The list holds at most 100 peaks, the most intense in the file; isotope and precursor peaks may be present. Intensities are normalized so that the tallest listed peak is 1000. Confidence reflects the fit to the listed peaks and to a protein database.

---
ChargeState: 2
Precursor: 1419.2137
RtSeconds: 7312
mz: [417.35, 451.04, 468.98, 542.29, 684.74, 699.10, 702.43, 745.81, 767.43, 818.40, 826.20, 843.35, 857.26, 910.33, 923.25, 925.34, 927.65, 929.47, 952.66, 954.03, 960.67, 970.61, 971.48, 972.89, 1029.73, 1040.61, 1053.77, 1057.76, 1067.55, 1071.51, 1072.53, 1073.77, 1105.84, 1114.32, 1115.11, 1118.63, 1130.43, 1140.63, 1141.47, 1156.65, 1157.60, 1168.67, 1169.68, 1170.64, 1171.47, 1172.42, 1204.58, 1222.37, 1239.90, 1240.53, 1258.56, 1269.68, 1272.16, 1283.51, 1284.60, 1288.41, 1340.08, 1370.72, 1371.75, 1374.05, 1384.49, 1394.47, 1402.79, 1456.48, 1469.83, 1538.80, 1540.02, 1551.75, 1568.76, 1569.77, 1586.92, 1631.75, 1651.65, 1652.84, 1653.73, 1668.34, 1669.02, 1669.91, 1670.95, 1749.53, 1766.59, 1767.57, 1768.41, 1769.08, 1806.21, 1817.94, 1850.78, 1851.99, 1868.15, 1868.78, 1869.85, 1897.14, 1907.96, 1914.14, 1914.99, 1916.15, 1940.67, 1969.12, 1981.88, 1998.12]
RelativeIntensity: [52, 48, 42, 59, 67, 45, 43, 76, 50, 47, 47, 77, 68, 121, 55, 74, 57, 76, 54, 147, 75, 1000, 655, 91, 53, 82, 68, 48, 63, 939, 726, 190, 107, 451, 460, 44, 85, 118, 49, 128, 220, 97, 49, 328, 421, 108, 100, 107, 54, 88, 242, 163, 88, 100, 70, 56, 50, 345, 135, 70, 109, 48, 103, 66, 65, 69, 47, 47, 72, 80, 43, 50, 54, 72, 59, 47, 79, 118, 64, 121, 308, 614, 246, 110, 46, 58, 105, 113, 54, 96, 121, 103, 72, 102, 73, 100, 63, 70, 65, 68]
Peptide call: [Gln->pyro-Glu]-QANVSQPDTPFGGGQTVVTPQTQIDLR, strong, 90%
PTMs: cyclisation to pyroglutamate on the N-terminus
Calculated monoisotopic mass: 2836.3992 Da
Precursor error: +4.8 ppm
Share of listed intensity explained: 43%
Bonds covered: 8 of 26
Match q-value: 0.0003
Source protein: Flagellar P-ring protein (flgI, P58203)
Observed mass: 2836.413 Da
Order not fixed by the main ion series: Q1-Q6, P7-T9, P10-F11, G12-Q15, P20-R27
Fragment ions: 970.61 y8; 1071.51 y9 +T; 1170.64 y10 +V; 1269.68 y11 +V; 1370.72 y12 +T; 1669.91 y16; 1914.14 y18 +PF; 1114.32 y21++ +PDT; 1168.67 b11; 1568.76 b16; 1538.80 y14-NH3; 1652.84 y16-NH3; 1551.75 b16-NH3; 1850.78 b19-NH3; 1140.63 a11; 971.48 y8 M+1; 1072.53 y9 M+1; 1169.68 b11 M+1; 1371.75 y12 M+1; 1569.77 b16 M+1; 1653.73 y16-NH3 M+1; 1670.95 y16 M+1; 1914.99 y18 M+1

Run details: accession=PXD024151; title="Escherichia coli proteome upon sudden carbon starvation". Species sampled: Escherichia coli. The study compares the proteome of Escherichia coli in exponential growth in LB with cells that were suddenly shifted to carbon-free M9 salts for 4 hours. Each condition has two biological replicates, analysed label-free. Experimental condition: material: cells. Enzyme used for proteolysis: trypsin. The mass spectrometer used was LTQ Orbitrap Elite, with CID as the fragmentation method. Fragment tolerance: 0.5 m/z.